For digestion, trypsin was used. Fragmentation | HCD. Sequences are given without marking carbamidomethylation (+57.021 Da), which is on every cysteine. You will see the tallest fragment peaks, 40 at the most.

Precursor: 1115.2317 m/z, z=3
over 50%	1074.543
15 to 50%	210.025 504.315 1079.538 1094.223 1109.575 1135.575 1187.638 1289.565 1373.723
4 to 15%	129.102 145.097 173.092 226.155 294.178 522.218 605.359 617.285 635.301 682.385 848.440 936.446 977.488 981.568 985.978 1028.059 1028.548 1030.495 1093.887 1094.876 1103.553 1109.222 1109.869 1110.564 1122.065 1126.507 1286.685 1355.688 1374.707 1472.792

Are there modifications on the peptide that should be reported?
Yes; oxidation on M9.

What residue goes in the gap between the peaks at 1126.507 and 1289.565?
The interval measures 163.058 and matches tyrosine (Y), residue mass 163.063.

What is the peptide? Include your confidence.
* TASDFITKM(ox)DYPKQTQVSVLPEGGETPLFK, probability 0.99

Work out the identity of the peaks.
{"129.102": "y1-H2O", "145.097": "a2", "173.092": "b2", "226.155": "internal PK", "294.178": "y2", "504.315": "y4", "522.218": "b5", "605.359": "y5", "617.285": "b6-H2O", "635.301": "b6", "682.385": "internal PKQTQV", "848.440": "y8", "936.446": "b16++", "977.488": "y9", "985.978": "b17++", "1028.059": "y19++", "1074.543": "y10", "1093.887": "p-CH4SO+++", "1094.223": "p-CH4SO+++ isotope", "1109.222": "p-H2O+++", "1109.575": "y20++", "1126.507": "b10", "1135.575": "b20++", "1187.638": "y11", "1286.685": "y12", "1289.565": "b11", "1373.723": "y13", "1472.792": "y14"}

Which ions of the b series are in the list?
b2, b5, b6, b10, b11, b16, b17 and b20.

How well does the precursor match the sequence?
theoretical_mz=1115.2304; error=+1.2 ppm.

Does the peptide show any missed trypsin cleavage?
Uncut after K8 and K13; total 2.